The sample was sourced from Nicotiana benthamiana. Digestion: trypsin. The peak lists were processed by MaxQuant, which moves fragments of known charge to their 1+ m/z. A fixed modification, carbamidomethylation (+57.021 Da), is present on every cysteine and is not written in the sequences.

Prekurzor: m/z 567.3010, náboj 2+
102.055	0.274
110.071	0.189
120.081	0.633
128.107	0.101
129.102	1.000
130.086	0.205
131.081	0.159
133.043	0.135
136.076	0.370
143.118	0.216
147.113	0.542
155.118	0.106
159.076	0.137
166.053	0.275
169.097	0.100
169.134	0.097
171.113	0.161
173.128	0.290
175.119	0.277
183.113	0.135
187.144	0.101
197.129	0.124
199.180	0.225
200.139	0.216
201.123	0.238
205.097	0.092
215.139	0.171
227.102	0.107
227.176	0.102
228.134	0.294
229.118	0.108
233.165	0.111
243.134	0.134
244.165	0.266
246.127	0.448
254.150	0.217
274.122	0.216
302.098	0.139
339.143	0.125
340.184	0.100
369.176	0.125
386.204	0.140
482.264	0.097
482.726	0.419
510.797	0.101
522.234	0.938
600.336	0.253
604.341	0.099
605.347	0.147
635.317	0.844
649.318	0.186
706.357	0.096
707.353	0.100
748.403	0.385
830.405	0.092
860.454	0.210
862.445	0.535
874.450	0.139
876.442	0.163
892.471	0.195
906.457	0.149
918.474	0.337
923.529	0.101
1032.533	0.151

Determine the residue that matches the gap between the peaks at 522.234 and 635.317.
Spacing 113.083 -> leucine or isoleucine (L/I), residue mass 113.084.

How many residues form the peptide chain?
The peptide has 11 residues.

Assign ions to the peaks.
129.102 [y1-H2O]; 130.086 [y1-NH3]; 131.081 [a2]; 133.043 [immonium C(cam)]; 147.113 [y1]; 159.076 [b2]; 200.139 [y2-H2O]; 201.123 [y2-NH3]; 244.165 [a3]; 254.150 [b3-H2O]; 369.176 [b4-NH3]; 386.204 [b4]; 482.264 [b5-NH3]; 522.234 [y5]; 635.317 [y6]; 748.403 [y7]; 862.445 [y8]

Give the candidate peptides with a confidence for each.
GTLNLLGSCAK [confident]

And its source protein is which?
Dihydroflavonol 4-reductase (LOC104224208, A0A1U7W6A3, Nicotiana sylvestris), residues 106 to 116; it is shared, with other genes numbering 2.

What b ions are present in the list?
b2 and b4.

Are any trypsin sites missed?
Zero.

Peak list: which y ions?
y1, y5, y6, y7 and y8.